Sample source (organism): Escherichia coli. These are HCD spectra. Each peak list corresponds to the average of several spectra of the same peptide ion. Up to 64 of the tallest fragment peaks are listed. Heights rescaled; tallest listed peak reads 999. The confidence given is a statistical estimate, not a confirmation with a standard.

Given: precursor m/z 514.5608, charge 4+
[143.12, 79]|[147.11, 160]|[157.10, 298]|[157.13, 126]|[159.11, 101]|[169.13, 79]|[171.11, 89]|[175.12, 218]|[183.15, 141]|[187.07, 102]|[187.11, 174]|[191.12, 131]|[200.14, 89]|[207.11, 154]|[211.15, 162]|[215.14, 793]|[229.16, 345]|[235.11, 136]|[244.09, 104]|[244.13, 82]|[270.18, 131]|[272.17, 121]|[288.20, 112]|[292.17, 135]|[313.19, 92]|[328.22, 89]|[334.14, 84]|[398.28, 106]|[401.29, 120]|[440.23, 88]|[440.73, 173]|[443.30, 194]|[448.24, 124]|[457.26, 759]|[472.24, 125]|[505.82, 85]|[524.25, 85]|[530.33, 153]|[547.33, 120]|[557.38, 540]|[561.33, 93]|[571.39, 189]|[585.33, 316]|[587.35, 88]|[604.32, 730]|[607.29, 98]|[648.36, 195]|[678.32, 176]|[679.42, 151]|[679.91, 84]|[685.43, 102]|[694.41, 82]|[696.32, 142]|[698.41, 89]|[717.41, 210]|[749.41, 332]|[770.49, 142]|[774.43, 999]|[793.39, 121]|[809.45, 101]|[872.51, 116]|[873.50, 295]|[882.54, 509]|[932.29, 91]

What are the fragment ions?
{"y1": 147.11, "y4": 443.30, "y5": 530.33, "y10++": 505.82, "y13++": 679.42, "b4": 472.24, "b5": 585.33, "b6": 698.41, "b8": 882.54, "b10++": 587.35, "b2-NH3": 211.15, "y13++ 13C": 679.91}

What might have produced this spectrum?
KVDELLALYKPGVVSPAKK [very high, 99%]

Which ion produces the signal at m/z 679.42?
At m/z 679.42 the ion is y13++, which denotes the last 13 residues (ALYKPGVVSPAKK), charge 2+.

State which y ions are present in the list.
y1, y4, y5, y10 and y13.

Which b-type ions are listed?
b4, b5, b6, b8 and b10.

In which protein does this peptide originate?
DNA adenine methylase (dam, P0AEE8), residues 260 to 278.